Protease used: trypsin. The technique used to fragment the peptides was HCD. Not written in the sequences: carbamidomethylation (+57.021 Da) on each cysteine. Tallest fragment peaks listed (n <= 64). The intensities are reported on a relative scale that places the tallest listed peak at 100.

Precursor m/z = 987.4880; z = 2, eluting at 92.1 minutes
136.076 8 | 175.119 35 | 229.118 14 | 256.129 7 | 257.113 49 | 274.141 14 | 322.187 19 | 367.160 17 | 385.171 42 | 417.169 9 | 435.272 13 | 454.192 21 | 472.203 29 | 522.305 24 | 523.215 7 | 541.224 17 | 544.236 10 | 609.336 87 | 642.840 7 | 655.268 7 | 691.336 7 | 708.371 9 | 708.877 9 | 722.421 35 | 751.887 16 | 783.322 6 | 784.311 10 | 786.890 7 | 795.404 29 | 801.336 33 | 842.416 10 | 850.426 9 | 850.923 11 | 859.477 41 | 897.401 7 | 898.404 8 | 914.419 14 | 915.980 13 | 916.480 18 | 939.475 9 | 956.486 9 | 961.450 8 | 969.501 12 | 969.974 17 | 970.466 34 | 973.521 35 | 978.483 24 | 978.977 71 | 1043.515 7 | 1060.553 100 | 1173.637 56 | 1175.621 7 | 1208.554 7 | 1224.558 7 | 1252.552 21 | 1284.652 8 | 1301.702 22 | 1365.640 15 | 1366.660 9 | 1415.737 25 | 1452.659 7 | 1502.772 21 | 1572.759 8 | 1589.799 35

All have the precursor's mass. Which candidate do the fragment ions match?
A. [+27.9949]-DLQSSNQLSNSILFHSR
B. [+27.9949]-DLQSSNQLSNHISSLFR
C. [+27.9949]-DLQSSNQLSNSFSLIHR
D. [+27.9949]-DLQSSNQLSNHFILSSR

Selected: B, [+27.9949]-DLQSSNQLSNHISSLFR. b and y ions that find a matching peak: 18 for A, 26 for B, 18 for C and 20 for D.

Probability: 85%
Fragment ions: 175.119 is y1 +R | 322.187 is y2 +F | 435.272 is y3 +L | 522.305 is y4 +S | 609.336 is y5 +S | 722.421 is y6 +I | 859.477 is y7 +H | 973.521 is y8 +N | 1060.553 is y9 +S | 1173.637 is y10 +L | 1301.702 is y11 +Q | 1415.737 is y12 +N | 708.371 is y12++ | 1502.772 is y13 +S | 751.887 is y13++ | 1589.799 is y14 +S | 795.404 is y14++ | 915.980 is y16++ +LQ | 257.113 is b2 +[+27.9949]-DL | 385.171 is b3 +Q | 472.203 is b4 +S | 801.336 is b7 +SNQ | 914.419 is b8 +L | 1252.552 is b11 +SNH | 1365.640 is b12 +I | 1452.659 is b13 +S | 956.486 is y8-NH3 | 642.840 is y11-NH3++ | 786.890 is y14-NH3++ | 850.426 is y15-H2O++ | 850.923 is y15-NH3++ | 367.160 is b3-H2O | 454.192 is b4-H2O | 541.224 is b5-H2O | 655.268 is b6-H2O | 783.322 is b7-H2O | 784.311 is b7-NH3 | 897.401 is b8-NH3 | 229.118 is a2 | 1224.558 is a11 | 978.483 is parent-H2O++ | 978.977 is parent-NH3++ | 417.169 is internal-QSSN | 708.877 is y12++ 13C | 916.480 is y16++ 13C